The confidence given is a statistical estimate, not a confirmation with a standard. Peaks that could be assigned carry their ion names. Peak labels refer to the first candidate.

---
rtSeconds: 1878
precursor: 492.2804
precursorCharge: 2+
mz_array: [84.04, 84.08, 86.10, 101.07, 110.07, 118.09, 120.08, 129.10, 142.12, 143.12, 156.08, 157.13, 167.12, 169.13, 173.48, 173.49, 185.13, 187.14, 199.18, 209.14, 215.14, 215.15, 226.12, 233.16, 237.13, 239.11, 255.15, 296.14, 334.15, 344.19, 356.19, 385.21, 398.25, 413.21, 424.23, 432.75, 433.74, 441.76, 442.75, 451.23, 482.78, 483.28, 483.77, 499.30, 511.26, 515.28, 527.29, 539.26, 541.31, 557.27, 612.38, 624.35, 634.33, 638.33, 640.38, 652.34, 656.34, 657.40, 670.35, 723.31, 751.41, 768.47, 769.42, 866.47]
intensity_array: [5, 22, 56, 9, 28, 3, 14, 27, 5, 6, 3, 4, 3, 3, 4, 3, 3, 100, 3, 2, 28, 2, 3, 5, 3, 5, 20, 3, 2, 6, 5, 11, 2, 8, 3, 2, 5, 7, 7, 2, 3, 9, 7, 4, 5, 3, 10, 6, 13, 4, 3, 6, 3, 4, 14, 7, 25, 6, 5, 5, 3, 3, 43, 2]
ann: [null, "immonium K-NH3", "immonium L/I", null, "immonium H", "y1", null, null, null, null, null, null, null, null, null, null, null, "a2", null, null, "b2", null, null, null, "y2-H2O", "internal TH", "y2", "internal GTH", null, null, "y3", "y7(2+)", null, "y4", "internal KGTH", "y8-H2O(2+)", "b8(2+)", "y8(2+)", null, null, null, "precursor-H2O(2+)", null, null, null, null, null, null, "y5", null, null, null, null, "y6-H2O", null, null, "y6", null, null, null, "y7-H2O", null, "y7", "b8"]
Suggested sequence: TLIDKGTHV
Confidence: 99%
Modifications: none | Precursor mass error: +1.5 ppm | Intensity explained: 66% | Cleavages seen: 8 of 8 | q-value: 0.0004 | Protein: TBC1 domain family member 31 (TBC1D31, Q96DN5) | Residues: 449-457 | Precursor neutral mass: 982.546 Da

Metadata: The analysed material came from Homo sapiens. Experimental condition: run type: fraction series; strain: SK-N-MC expressing HLA-A*02:01; material: cells; health: Ewing sarcoma; treatment: interferon gamma; dose: 100 IU/mL; time: 24 h; extract: HLA class I peptides (bb7.2 immunoprecipitation); fraction: 3. The peptides were analyzed without enzymatic digestion. Spectra from Orbitrap Fusion, fragmentation method HCD.